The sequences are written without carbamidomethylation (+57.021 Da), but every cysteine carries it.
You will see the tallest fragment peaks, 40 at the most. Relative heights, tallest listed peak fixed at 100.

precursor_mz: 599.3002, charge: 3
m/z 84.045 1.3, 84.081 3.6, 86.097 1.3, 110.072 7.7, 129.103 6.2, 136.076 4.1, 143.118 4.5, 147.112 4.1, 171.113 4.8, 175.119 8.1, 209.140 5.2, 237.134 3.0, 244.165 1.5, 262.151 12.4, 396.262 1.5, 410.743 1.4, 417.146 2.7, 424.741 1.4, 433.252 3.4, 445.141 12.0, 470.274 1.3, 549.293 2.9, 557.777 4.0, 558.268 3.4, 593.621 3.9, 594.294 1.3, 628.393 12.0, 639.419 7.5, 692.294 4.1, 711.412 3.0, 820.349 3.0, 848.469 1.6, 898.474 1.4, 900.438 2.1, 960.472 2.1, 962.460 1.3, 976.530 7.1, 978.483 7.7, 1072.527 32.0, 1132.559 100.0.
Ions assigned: y1 +R (175.119) | y2 +S (262.151) | y8 (692.294) | y9 +Q (820.349) | b4 (470.274) | b7 +IAG (711.412) | b8 +H (848.469) | b8++ (424.741) | b9 +Q (976.530) | p-NH3+++ (593.621) | imm. Q-NH3 (84.045) | imm. L/I (86.097) | imm. H (110.072)
Call: VRVDIAGHQQGGGGSDSR (prob. 90%)
Modified residues: none; Formula: C71H118N28O27; Monoisotopic mass: 1794.8721 Da; Matched intensity: 19%; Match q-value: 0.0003; Taxon: Nematostella vectensis; Precursor neutral mass: 1794.879 Da

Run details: The sample material stems from Nematostella vectensis. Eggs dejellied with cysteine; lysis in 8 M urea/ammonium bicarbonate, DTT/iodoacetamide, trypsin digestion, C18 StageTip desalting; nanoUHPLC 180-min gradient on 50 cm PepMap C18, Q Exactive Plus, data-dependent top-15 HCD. Proteins were cut into peptides with trypsin. Fragments with a clear isotope pattern were recalculated as singly charged ions.